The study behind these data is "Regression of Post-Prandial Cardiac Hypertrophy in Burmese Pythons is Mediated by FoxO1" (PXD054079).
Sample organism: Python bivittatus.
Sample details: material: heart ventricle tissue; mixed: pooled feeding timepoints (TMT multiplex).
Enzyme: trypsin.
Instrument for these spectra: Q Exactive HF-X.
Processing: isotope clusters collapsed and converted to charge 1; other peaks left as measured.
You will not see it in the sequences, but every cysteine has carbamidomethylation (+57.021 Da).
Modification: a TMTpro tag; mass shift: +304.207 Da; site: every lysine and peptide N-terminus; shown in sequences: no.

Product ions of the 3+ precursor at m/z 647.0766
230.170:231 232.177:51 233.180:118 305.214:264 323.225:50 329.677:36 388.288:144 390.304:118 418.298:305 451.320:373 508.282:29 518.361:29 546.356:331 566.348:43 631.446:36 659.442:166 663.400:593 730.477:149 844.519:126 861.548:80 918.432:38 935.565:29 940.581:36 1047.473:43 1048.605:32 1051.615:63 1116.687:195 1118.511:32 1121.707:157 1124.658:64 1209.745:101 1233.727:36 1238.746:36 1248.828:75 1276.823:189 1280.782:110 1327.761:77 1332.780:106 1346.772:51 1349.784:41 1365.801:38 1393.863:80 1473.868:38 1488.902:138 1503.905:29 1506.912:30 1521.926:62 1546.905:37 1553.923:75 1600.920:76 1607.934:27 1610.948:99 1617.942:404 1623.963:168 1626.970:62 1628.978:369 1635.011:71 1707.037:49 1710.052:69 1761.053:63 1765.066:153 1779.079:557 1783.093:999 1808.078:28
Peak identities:
* 451.320 = y1
* 566.348 = y2
* 663.400 = y3
* 1209.745 = y5
* 1280.782 = y6
* 1393.863 = y7
* 1521.926 = y8
* 418.298 = b1
* 546.356 = b2
* 659.442 = b3
* 730.477 = b4
* 844.519 = b5
* 1276.823 = b6
* 1488.902 = b8
* 1503.905 = y8-H2O
* 390.304 = a1
* 518.361 = a2
* 631.446 = a3
* 1248.828 = a6
* 305.214 = intact tag
Proposed peptides:
  LQLANKPDK [99%]
PTMs: only the fixed ones; Chemical formula: C69[13C]21H154N16[15N]6O23; Calculated monoisotopic mass: 1938.2084 Da; Matched intensity: 39%; Bonds covered: 8 of 8; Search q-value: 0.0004; Protein match: Sorting nexin-2 (SNX2, A0A9F2N958); Neutral mass: 1938.208 Da; Stretches of unproven order: none